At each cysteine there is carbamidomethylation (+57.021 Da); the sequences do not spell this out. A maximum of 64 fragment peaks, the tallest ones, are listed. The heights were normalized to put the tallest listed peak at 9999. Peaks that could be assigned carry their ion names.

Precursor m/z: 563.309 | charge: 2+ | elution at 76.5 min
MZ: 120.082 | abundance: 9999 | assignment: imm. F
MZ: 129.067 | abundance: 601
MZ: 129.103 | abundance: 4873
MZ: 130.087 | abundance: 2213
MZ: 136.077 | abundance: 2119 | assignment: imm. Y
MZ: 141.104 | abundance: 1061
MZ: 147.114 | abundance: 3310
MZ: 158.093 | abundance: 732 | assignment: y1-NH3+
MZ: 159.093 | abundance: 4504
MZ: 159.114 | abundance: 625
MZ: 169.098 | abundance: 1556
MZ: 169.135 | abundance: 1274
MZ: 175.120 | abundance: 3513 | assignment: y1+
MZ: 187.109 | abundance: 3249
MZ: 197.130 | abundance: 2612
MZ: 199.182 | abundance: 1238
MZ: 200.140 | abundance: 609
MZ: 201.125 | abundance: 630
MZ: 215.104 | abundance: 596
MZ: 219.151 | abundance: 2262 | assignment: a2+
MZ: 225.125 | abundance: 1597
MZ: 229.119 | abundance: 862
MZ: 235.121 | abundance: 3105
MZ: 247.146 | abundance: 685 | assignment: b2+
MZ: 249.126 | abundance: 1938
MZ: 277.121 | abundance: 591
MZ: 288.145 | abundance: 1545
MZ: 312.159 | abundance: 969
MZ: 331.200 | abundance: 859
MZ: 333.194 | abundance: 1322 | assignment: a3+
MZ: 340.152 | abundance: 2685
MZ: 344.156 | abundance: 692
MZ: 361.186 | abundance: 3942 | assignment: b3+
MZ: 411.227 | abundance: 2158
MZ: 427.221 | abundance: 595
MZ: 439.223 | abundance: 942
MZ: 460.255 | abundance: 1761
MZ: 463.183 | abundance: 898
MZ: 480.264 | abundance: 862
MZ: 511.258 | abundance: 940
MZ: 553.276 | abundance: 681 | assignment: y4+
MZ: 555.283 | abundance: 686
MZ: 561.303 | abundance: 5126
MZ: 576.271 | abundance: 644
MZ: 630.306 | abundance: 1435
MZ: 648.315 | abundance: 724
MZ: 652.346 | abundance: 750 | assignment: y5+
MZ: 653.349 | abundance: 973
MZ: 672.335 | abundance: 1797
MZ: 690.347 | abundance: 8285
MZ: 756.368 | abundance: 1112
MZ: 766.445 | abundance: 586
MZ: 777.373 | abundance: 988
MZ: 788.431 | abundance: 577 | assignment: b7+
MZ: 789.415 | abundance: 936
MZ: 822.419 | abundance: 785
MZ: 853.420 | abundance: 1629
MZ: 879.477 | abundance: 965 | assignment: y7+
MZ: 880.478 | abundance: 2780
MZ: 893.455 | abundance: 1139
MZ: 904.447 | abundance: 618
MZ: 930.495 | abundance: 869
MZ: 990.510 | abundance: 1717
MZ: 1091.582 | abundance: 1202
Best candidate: FVNLVQSYR
Confidence: near certain
Mods: none
Calculated mass: 1124.5978 Da
Explained intensity: 24%
Cleavages seen: 6 of 8
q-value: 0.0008
Species: Bombyx mori
Likely also present: HPALNDFWK [z=2] - 147.114 -> y1+, 235.121 -> b2+, 480.264 -> y3+, 648.315 -> b6+, 822.419 -> y6+, 893.455 -> y7+, 990.510 -> y8+

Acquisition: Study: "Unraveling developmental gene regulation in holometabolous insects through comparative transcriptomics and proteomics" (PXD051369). Sample from Bombyx mori. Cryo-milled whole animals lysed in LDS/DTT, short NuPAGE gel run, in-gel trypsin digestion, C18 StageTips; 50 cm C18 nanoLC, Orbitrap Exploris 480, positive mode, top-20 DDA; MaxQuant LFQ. Experimental condition: material: whole animal; time: egg, freshly laid (white); stage: egg. The enzyme used for digestion was trypsin. Fragmentation: HCD; instrument: Orbitrap Exploris 480.